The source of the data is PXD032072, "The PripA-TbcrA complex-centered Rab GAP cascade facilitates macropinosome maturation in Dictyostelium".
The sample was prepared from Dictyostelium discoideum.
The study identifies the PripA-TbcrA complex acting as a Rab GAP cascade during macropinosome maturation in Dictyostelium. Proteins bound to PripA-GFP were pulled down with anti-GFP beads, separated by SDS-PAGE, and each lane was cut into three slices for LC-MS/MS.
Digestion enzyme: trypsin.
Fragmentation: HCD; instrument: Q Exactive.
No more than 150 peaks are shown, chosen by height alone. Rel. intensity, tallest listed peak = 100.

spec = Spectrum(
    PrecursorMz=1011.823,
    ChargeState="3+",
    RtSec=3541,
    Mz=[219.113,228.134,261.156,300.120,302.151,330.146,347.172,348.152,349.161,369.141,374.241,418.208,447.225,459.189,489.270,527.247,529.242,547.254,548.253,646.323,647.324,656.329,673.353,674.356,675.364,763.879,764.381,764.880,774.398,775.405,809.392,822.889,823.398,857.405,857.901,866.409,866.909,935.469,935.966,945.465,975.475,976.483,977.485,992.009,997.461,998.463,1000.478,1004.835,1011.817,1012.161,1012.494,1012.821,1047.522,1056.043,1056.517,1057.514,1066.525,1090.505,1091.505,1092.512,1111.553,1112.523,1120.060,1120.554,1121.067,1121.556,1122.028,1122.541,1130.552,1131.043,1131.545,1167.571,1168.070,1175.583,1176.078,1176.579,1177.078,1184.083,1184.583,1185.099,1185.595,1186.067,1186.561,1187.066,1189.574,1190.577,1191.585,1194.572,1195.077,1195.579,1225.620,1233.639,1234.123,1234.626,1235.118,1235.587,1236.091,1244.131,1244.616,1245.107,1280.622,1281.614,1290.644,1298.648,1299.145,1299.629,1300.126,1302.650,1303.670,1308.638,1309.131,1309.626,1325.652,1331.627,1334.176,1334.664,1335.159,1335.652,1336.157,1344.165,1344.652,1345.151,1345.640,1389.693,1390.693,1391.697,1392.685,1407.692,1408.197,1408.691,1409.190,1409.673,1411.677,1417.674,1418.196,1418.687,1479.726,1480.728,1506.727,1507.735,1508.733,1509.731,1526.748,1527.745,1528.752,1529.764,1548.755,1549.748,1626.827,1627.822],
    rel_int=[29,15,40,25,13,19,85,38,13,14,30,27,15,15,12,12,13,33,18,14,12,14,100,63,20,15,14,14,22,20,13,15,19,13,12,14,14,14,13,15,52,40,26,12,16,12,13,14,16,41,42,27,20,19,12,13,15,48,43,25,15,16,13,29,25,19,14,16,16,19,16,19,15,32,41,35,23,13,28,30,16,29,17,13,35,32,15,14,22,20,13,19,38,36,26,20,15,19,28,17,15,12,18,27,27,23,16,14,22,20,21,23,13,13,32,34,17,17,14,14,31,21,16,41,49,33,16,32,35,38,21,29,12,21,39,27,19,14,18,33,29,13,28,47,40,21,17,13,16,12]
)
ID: AQFAEVQEQLNQVHSLVDSNTPSDLNK and a sodium ion in place of a proton (+21.982 Da), position not fixed by the fragments
Confidence: 90%
Precursor neutral mass: 3032.447 Da
Peak labels:
* 261.156 = y2
* 374.241 = y3
* 489.270 = y4
* 673.353 = y6
* 774.398 = y7
* 975.475 = y9
* 1090.505 = y10
* 1189.574 = y11
* 1302.650 = y12
* 1389.693 = y13
* 1526.748 = y14
* 763.879 = y14++
* 1194.572 = y21++
* 1244.131 = y22++
* 1308.638 = y23++
* 1344.165 = y24++
* 1417.674 = y25++
* 945.465 = y25+++
* 347.172 = b3
* 418.208 = b4
* 547.254 = b5
* 646.323 = b6
* 1507.735 = b13
* 822.889 = b14++
* 866.409 = b15++
* 1130.552 = b20++
* 656.329 = y6-NH3
* 1186.067 = y21-NH3++
* 1235.587 = y22-NH3++
* 1299.629 = y23-H2O++
* 330.146 = b3-NH3
* 529.242 = b5-H2O
* 857.405 = b15-H2O++
* 1122.028 = b20-NH3++
* 1479.726 = a13
* 219.113 = internal FA
* 228.134 = internal VQ
* 300.120 = internal PSD
* 447.225 = internal FAEV
* 527.247 = internal PSDLN
* 548.253 = b5 M+1
* 647.324 = b6 M+1
* 674.356 = y6 M+1
* 675.364 = y6 M+2
* 764.381 = y14++ M+1
* 764.880 = y14++ M+2
* 775.405 = y7 M+1
* 823.398 = b14++ M+1
* 857.901 = b15-H2O++ M+1
* 866.909 = b15++ M+1
* 976.483 = y9 M+1
* 977.485 = y9 M+2
* 1091.505 = y10 M+1
* 1092.512 = y10 M+2
* 1186.561 = y21-NH3++ M+1
* 1187.066 = y21-NH3++ M+2
* 1190.577 = y11 M+1
* 1191.585 = y11 M+2
* 1195.077 = y21++ M+1
* 1195.579 = y21++ M+2
* 1236.091 = y22-NH3++ M+1
* 1300.126 = y23-H2O++ M+1
* 1309.131 = y23++ M+1
* 1309.626 = y23++ M+2
* 1390.693 = y13 M+1
* 1391.697 = y13 M+2
* 1480.728 = a13 M+1
* 1508.733 = b13 M+1
* 1509.731 = b13 M+2
* 1527.745 = y14 M+1
* 1528.752 = y14 M+2
* 1529.764 = y14 M+3